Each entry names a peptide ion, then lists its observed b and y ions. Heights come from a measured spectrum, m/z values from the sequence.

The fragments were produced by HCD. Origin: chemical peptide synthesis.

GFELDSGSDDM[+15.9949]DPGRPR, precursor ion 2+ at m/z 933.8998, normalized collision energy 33
175.119 1 y1
205.097 7 b2
272.172 8 y2
334.140 8 b3
447.224 1 b4
480.222 3 y8^2+
562.251 2 b5
582.347 100 y5
649.283 3 b6
653.278 13 y12^2+
706.304 1 b7
767.334 2 y14^2+
793.336 2 b8
844.409 5 y7
908.363 2 b9
959.436 2 y8
1023.390 2 b10
1285.453 6 b12

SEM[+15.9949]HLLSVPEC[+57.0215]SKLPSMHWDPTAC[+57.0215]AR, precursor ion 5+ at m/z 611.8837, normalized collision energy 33
175.119 16 y1
217.082 9 b2
246.156 4 y2
251.092 3 b4^2+
338.166 11 y6^2+
406.187 8 y3
407.692 7 b7^2+
477.224 13 y4
501.176 17 b4
557.248 11 y9^2+
570.274 23 b10^2+
578.271 9 y5
614.260 26 b5
639.624 3 y16^3+
675.324 100 y6
714.811 28 y12^2+
714.989 52 y18^3+
727.344 15 b6
771.353 13 y13^2+
790.351 25 y7
814.376 20 b7
814.395 20 b14^2+
835.401 11 y14^2+
878.917 5 y15^2+
913.445 6 b8
958.932 6 y16^2+
976.431 22 y8
1071.979 6 y18^2+
1428.615 4 y12

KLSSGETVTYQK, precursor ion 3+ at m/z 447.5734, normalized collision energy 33
138.089 1 y2^2+
147.113 13 y1
219.621 1 y3^2+
242.186 6 b2
270.145 7 y4^2+
275.171 28 y2
301.661 1 b6^2+
319.679 2 y5^2+
329.218 5 b3
352.185 2 b7^2+
370.203 8 y6^2+
416.250 3 b4
434.724 1 y7^2+
438.235 33 y3
452.243 1 b9^2+
473.272 16 b5
539.282 100 y4
550.267 1 y10^2+
602.314 30 b6
638.351 19 y5
703.362 28 b7
739.398 9 y6
802.430 4 b8
868.441 1 y7
903.478 1 b9

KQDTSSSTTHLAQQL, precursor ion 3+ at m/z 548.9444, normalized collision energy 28
132.102 28 y1
257.161 1 b2
260.160 8 y2
372.188 2 b3
473.235 2 b4
537.247 21 b10^2+
560.267 7 b5
593.789 29 b11^2+
629.307 75 b12^2+
647.299 6 b6
693.336 100 b13^2+
734.332 2 b7
757.366 54 b14^2+
936.427 3 b9

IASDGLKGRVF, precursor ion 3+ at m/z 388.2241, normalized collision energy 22
166.086 2 y1
185.128 8 b2
265.155 1 y2
272.160 1 b3
303.690 1 y5^2+
360.232 1 y6^2+
387.187 1 b4
388.742 13 y7^2+
421.256 1 y3
444.209 1 b5
446.256 3 y8^2+
478.277 3 y4
489.772 41 y9^2+
525.291 100 y10^2+
606.372 2 y5
719.456 1 y6
776.478 1 y7
891.505 1 y8

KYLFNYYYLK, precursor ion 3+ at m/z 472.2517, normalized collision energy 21
147.113 18 y1
212.134 5 y3^2+
260.197 16 y2
276.663 2 b4^2+
292.166 3 b2
293.665 9 y4^2+
333.684 4 b5^2+
375.197 15 y5^2+
405.250 38 b3
423.260 100 y3
432.219 3 y6^2+
505.753 1 y7^2+
552.318 33 b4
562.295 1 y8^2+
586.324 78 y4
666.361 33 b5
749.387 35 y5
829.424 19 b6
863.430 8 y6
992.488 2 b7
1155.551 1 b8

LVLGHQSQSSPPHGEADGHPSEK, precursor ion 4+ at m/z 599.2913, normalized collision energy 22
147.113 1 y1
213.160 22 b2
326.244 1 b3
327.664 6 y6^2+
368.211 1 b7^2+
432.240 2 b8^2+
453.209 4 y13^3+
460.240 3 y4
475.756 1 b9^2+
482.220 1 y14^3+
511.231 1 y15^3+
513.728 1 y10^2+
519.272 1 b10^2+
582.257 1 y11^2+
625.614 1 y18^3+
630.784 2 y12^2+
645.642 2 b19^3+
654.321 1 y6
671.300 3 y19^3+
679.310 8 y13^2+
690.307 11 y20^3+
722.826 3 y14^2+
728.002 100 y21^3+
750.017 1 b22^3+
761.025 11 y22^3+
766.342 6 y15^2+
830.372 1 y16^2+
870.919 3 b17^2+
873.888 1 y17^2+
899.429 1 b18^2+
937.917 1 y18^2+
1037.537 1 b10